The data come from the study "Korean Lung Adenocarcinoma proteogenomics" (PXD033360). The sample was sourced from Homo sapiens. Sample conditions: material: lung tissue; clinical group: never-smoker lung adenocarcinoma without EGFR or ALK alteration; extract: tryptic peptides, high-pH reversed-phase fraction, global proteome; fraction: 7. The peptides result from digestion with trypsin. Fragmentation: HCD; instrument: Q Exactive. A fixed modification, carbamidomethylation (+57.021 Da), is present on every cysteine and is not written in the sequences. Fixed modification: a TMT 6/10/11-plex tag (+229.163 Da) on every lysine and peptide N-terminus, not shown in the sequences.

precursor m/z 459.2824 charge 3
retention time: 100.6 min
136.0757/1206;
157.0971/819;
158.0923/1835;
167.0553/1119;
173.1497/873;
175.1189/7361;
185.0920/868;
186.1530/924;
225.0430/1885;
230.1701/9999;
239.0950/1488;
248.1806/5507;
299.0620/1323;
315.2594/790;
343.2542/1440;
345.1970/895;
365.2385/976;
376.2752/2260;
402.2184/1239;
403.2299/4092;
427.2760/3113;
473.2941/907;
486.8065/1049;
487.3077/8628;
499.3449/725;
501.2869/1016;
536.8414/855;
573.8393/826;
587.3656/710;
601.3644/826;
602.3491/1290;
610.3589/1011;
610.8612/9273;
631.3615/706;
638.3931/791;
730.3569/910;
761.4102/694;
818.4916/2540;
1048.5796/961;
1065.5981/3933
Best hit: LSKADVER
Conf.: very likely
Also possible: none found
Molecular formula: C54[13C]8H108N14[15N]2O18 | Monoisotopic mass: 1374.8237 Da | Matched intensity: 43% | Cleavages seen: 4 of 7 | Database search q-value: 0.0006 | Neutral mass: 1374.825 Da
Peak labels:
230.1701 → intact tag
487.3077 → b5²⁺
175.1189 → y1
403.2299 → y3
158.0923 → y1-NH3
343.2542 → b1
345.1970 → y7³⁺
536.8414 → b6²⁺
601.3644 → b7²⁺
315.2594 → a1
631.3615 → int SKAD